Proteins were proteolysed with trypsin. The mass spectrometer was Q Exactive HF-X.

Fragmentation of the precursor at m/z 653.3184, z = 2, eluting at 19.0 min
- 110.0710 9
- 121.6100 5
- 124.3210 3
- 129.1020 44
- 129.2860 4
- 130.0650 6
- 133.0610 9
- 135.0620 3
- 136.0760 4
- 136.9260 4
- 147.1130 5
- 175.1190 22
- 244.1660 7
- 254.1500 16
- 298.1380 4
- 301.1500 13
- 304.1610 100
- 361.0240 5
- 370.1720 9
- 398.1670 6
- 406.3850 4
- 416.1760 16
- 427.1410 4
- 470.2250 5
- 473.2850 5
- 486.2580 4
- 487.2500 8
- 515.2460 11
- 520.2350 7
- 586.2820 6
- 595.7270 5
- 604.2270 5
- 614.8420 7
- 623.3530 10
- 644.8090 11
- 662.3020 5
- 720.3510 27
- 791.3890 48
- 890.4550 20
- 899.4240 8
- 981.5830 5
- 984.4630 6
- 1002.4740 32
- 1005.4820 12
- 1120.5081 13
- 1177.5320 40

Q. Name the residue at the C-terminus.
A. Arginine, R.

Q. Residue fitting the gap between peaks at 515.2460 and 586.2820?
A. The residue matching the gap of 71.0360 is alanine (A), residue mass 71.0371.

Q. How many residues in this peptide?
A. Length: 12 residues.

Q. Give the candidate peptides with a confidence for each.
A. KGDDVASITDER
Match probability: 0.99

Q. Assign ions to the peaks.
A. 175.1190 is y1 | 301.1500 is b3 | 304.1610 is y2 | 398.1670 is b4-H2O | 416.1760 is b4 | 487.2500 is a5 | 515.2460 is b5 | 520.2350 is y4 | 586.2820 is b6 | 644.8090 is p-NH3++ | 720.3510 is y6 | 791.3890 is y7 | 890.4550 is y8 | 984.4630 is b10-H2O | 1002.4740 is b10 | 1005.4820 is y9 | 1120.5081 is y10 | 1177.5320 is y11

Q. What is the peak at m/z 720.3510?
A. What appears at m/z 720.3510 is y6, namely the last 6 residues (SITDER), charge 1+.

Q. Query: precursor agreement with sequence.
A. Theoretical m/z = 653.3177, thus error = +1.1 ppm.

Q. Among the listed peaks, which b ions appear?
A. b3, b4, b5, b6 and b10.